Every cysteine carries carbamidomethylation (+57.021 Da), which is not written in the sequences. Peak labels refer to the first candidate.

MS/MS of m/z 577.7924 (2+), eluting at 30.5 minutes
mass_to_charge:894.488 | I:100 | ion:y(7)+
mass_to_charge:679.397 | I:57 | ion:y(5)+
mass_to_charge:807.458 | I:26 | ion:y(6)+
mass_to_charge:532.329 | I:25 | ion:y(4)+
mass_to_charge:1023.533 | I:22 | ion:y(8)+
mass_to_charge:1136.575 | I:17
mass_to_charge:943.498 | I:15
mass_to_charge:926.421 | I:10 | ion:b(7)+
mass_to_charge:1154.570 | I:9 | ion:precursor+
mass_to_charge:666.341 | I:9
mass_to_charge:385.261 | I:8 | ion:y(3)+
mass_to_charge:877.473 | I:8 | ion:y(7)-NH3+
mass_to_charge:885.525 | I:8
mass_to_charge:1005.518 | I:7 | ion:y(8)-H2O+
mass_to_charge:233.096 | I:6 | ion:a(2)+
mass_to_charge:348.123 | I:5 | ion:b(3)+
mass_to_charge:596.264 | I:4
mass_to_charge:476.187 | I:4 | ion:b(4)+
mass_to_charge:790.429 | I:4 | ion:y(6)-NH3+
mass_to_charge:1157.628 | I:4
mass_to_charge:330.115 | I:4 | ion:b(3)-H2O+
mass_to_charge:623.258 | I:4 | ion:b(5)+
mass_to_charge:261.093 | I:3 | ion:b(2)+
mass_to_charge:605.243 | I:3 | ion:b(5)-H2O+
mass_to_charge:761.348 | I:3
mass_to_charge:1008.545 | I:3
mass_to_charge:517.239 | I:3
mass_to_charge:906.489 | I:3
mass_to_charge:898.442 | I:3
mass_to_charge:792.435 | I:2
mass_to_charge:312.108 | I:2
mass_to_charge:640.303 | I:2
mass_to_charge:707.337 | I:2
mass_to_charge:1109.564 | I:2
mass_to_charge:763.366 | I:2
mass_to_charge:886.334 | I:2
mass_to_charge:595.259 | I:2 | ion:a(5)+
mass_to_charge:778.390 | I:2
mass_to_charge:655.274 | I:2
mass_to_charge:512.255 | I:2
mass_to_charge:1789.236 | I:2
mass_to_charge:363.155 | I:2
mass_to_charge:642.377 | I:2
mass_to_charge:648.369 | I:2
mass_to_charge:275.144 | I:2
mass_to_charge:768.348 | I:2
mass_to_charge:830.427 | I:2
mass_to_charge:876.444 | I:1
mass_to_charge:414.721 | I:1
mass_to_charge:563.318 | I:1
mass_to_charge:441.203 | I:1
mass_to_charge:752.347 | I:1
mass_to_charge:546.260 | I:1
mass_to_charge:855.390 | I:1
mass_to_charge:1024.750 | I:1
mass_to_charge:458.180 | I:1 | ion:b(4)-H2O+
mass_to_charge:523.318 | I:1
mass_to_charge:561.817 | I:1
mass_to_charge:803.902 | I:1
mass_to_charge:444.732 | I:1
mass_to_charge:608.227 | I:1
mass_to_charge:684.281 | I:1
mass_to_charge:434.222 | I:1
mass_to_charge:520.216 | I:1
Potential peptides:
1. MESQFFRPL (prob. 0.99)
Formula: C53H79N13O14S | Calculated mass: 1153.5590 Da | Explained intensity: 71% | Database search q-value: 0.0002 | Observed mass: 1153.570 Da | Residues the ladder does not order: P8-L9

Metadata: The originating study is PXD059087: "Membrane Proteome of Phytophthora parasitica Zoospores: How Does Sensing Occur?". The sample comes from Phytophthora nicotianae. Conditions of this sample: material: zoospore flagella membrane fraction; time: zoospore stage; medium: V8 liquid medium, then 2% water agar for 7 days, zoospores released in water; extract: membrane-enriched (Mem-PER), SDS-PAGE gel band in-gel tryptic digest. Protease for the digest: trypsin. Instrument for these spectra: timsTOF Pro.